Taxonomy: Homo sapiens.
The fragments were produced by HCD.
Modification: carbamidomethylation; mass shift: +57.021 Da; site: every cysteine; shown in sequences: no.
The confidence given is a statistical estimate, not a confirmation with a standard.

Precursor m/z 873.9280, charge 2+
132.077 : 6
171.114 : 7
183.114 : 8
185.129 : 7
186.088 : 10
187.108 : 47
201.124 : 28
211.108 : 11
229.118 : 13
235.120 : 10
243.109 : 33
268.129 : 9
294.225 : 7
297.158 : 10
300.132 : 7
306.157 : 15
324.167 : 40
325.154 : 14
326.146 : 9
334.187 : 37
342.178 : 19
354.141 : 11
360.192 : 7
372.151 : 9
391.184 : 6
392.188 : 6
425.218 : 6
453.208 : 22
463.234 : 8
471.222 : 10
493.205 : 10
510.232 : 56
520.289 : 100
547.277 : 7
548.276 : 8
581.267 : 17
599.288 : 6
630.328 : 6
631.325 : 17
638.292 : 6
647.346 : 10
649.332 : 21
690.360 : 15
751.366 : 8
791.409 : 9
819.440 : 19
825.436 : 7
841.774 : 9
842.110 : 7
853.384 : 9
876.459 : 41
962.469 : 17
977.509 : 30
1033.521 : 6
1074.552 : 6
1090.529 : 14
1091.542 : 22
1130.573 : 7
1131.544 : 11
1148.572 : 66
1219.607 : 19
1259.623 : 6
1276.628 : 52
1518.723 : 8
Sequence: EVGGQGAGNTGGLEPVHPA
Confidence: firm, 99%
Elemental formula: C73H115N23O27
Theoretical neutral mass: 1745.8333 Da
Protein match: Interferon regulatory factor 2-binding protein 2 (IRF2BP2, Q7Z5L9)
Organism: Homo sapiens
Neutral mass: 1745.841 Da
Order not fixed by the main ion series: E1-V2, G3-Q5, G12-L13, P15-V16, P18-A19
Ion assignments: internal GL 171.11; internal GQ 186.09; y2 187.11; a2 201.12; b2-18 211.11; b2 229.12; internal HP 235.12; internal GGQ 243.11; b3-18 268.13; internal GGQG 300.13; y3-18 306.16; y3 324.17; b4-18 325.15; internal PVH 334.19; internal VGGQ 342.18; b5-18 453.21; internal EPVH 463.23; b5 471.22; b6-18 510.23; y5 520.29; b7-18 581.27; y6-18 631.33; b8-18 638.29; y6 649.33; y8 819.44; b10-18 853.38; y9 876.46; y10 977.51; y11 1091.54; y12-17 1131.54; y12 1148.57; y13 1219.61; y14 1276.63; y17 1518.72